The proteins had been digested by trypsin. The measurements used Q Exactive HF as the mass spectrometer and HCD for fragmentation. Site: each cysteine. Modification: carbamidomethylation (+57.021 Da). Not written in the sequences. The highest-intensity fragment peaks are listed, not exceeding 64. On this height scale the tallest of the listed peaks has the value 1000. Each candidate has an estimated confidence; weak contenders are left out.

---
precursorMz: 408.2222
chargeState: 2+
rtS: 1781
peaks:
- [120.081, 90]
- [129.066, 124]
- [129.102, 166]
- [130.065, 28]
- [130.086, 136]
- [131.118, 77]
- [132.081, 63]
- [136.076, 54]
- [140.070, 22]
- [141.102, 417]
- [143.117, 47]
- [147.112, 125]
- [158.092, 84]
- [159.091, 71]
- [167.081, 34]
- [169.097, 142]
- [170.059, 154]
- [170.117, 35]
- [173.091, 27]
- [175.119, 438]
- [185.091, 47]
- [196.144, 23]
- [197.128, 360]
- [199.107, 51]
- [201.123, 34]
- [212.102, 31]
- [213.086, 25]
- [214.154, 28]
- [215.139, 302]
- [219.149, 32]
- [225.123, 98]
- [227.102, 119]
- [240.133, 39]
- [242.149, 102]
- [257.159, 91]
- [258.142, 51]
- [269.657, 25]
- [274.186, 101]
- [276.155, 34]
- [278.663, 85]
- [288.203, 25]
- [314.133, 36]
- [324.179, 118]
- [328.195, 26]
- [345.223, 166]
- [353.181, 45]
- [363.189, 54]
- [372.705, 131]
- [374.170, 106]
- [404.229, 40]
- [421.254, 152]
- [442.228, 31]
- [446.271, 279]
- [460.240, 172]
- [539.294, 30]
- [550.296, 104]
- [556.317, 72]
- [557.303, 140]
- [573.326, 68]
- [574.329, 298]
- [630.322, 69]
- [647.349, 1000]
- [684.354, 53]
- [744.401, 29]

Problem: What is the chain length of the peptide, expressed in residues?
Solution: Its length is 7 residues.

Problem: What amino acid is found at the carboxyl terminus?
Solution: Arginine, written R.

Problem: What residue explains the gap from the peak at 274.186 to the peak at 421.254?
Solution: Taking the difference yields 147.068, in agreement with phenylalanine (F), residue mass 147.068.

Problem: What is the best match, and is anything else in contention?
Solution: {"APPEFVR": "99%"}

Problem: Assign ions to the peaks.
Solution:
| m/z | ion |
|---|---|
| 175.119 | y1 |
| 274.186 | y2 |
| 421.254 | y3 |
| 550.296 | y4 |
| 647.349 | y5 |
| 324.179 | y5²⁺ |
| 744.401 | y6 |
| 372.705 | y6²⁺ |
| 169.097 | b2 |
| 158.092 | y1-NH3 |
| 257.159 | y2-NH3 |
| 404.229 | y3-NH3 |
| 630.322 | y5-NH3 |
| 141.102 | a2 |
| 199.107 | int PE-CO |
| 227.102 | int PE |
| 374.170 | int PEF |
| 120.081 | imm(F) |

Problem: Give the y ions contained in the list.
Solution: y1, y2, y3, y4, y5 and y6.

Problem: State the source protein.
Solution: PRKR-interacting protein 1 (Prkrip1, Q9CWV6), residues 59 to 65.